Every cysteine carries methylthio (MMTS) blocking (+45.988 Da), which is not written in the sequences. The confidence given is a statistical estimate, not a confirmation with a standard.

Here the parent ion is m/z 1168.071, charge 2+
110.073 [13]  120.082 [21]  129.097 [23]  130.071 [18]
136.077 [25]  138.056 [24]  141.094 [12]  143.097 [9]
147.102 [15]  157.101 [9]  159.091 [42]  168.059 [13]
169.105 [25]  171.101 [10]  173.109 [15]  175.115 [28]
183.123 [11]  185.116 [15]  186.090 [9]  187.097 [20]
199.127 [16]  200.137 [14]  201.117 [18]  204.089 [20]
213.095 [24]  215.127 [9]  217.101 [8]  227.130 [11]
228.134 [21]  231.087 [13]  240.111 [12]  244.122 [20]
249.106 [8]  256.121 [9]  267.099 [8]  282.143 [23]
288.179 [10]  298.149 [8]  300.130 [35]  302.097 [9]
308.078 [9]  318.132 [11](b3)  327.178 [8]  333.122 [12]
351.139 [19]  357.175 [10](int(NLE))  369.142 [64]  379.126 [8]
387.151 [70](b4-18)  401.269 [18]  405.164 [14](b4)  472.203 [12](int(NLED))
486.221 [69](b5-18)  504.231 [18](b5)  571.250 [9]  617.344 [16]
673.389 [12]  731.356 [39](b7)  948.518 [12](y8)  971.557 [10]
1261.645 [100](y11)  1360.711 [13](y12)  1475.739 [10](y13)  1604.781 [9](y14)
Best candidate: [+42.0106]-STSSVNLEDVPSESLMSELLR [90%]
Chemical formula: C97H163N25O39S
Theoretical neutral mass: 2334.1261 Da
Explained intensity: 32%
Bonds covered: 8 of 20
Observed mass: 2334.127 Da

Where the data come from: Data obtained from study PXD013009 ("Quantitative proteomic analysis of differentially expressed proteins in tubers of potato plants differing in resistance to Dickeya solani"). The analysed material came from Solanum tuberosum. The sample: material: tuber tissue. Proteolysis was carried out with trypsin. Measured on Q Exactive.